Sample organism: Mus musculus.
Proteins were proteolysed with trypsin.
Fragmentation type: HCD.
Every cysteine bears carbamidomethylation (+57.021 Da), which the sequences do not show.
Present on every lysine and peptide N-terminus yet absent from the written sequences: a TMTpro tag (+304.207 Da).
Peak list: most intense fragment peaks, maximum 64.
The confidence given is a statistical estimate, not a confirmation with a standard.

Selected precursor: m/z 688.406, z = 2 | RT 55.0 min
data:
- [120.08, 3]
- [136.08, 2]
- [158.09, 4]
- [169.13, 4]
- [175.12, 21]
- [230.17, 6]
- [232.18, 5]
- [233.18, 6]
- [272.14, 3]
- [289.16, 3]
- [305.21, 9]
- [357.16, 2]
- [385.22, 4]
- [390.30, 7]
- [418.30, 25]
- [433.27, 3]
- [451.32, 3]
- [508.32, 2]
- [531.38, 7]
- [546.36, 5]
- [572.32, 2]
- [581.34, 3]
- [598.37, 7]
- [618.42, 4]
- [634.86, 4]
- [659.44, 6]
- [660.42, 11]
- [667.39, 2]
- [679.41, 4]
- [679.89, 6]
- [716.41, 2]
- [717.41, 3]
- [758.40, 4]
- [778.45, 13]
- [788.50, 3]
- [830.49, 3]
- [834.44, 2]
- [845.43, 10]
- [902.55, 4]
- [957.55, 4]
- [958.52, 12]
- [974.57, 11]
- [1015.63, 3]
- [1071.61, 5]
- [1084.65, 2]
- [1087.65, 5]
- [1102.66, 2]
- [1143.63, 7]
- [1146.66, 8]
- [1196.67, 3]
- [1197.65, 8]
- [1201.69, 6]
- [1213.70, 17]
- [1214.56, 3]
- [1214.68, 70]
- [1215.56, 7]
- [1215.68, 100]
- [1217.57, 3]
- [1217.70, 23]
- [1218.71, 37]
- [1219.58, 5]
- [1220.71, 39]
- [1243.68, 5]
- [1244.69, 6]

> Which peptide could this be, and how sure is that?
LLSCPVINR - near certain

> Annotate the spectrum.
y1 +R 175.12; y2 +N 289.16; y5 +PVI 598.37; y6 +C 758.40; y7 +S 845.43; y8 +L 958.52; b1 +L 418.30; b2 +L 531.38; b3 +S 618.42; b4 +C 778.45; b6 +PV 974.57; b7 +I 1087.65; b8 +N 1201.69; y1-NH3 158.09; y2-NH3 272.14; y3-NH3 385.22; y5-NH3 581.34; a1 390.30; p-H2O++ 679.41; p-NH3++ 679.89; internal CPV 357.16; tag ion 305.21

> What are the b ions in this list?
b1, b2, b3, b4, b6, b7 and b8.